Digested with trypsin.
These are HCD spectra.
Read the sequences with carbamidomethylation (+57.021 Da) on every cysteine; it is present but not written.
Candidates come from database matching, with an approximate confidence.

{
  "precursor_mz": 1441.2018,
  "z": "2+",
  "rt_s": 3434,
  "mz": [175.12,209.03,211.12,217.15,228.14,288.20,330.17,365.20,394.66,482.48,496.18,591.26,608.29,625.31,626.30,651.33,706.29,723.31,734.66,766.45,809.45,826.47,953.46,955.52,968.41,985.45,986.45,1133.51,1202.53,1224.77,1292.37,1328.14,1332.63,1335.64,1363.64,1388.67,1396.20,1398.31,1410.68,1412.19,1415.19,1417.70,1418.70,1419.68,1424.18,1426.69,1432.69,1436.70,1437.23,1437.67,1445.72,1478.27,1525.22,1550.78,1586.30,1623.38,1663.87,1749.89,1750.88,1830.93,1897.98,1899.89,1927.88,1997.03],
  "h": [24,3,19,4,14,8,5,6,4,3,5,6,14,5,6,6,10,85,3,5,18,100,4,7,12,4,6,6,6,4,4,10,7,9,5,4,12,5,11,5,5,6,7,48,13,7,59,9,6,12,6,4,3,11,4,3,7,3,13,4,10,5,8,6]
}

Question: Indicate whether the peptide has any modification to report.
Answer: No, none to report.

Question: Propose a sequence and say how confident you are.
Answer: ARHGGEDYVFSLLTGYCEPPTGVSLR (0.99)

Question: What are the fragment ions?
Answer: 175.12: y1+; 288.20: y2+; 826.47: y8+; 955.52: y9+; 1335.64: y12+; 1436.70: y13+; 1749.89: y16+; 228.14: b2+; 365.20: b3+; 608.29: b6+; 723.31: b7+; 985.45: b9+; 1332.63: b12+; 1445.72: b13+; 809.45: y8-NH3+; 1419.68: y13-NH3+; 211.12: b2-NH3+; 591.26: b6-NH3+; 706.29: b7-NH3+; 968.41: b9-NH3+; 1202.53: b11-NH3+; 1432.69: precursor-NH3++

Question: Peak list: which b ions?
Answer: b2, b3, b6, b7, b9, b12 and b13.

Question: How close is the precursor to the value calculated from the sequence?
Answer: With a calculated m/z of 1441.2005, the error comes to +0.9 ppm.

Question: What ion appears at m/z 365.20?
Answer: It is b3+ at m/z 365.20: the first 3 residues (ARH), charge 1+.

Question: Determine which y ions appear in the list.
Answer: y1, y2, y8, y9, y12, y13 and y16.